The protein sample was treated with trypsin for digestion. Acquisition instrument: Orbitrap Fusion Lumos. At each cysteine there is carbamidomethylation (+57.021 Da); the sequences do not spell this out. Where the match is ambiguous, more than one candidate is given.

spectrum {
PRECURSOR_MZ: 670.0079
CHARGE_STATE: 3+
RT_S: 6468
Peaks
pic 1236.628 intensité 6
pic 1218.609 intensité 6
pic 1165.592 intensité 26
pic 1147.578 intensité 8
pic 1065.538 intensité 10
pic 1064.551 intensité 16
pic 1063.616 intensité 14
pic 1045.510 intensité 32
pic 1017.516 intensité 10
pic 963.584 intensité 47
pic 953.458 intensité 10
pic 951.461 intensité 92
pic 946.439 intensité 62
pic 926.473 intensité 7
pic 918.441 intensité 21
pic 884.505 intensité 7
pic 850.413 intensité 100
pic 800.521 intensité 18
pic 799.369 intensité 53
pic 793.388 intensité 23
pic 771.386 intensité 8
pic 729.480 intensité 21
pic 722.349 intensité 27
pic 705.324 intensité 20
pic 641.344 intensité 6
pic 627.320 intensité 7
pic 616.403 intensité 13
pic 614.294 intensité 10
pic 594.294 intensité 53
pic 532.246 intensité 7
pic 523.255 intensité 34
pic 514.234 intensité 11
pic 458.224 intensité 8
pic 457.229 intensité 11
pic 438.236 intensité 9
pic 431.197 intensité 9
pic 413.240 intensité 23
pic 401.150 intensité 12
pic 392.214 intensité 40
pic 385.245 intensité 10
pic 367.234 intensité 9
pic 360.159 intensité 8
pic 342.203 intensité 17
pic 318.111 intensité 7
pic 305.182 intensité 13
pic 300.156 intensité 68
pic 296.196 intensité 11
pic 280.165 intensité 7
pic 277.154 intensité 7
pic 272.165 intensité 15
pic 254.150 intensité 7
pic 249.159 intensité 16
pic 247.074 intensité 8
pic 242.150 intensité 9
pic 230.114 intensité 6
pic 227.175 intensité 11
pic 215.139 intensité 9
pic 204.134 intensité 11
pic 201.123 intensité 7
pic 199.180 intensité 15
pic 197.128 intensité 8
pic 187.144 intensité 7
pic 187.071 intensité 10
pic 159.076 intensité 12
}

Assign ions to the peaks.
204.134  y2 +GK
305.182  y3 +T
392.214  y4 +S
523.255  y5 +M
594.294  y6 +A
722.349  y7 +Q
793.388  y8 +A
850.413  y9 +G
951.461  y10 +T
1064.551  y11 +L
1165.592  y12 +T
1236.628  y13 +A
187.071  b2 +AD
300.156  b3 +L
413.240  b4 +I
641.344  b6 +LD
705.324  y7-NH3
1147.578  y12-H2O
1218.609  y13-H2O
926.473  b9-H2O
159.076  a2
272.165  a3
385.245  a4
187.144  internal TL-CO
197.128  internal TL-H2O
199.180  internal LI-CO
215.139  internal TL
227.175  internal LI
230.114  internal TGA
247.074  internal DM
318.111  internal DMA
342.203  internal DLI
360.159  internal LDM
431.197  internal LDMA

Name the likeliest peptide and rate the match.
1. ADLILDMATLTGAQAMSTGK [very high, 99%]
Probable second peptide in the scan: DRVNEGQFVYALSVAIVK, charge 3, m/z 670.03; its peaks: b5 614.294, y6 616.403, b7 799.369, y8 800.521, b8 946.439, y9 963.584, b9 1045.510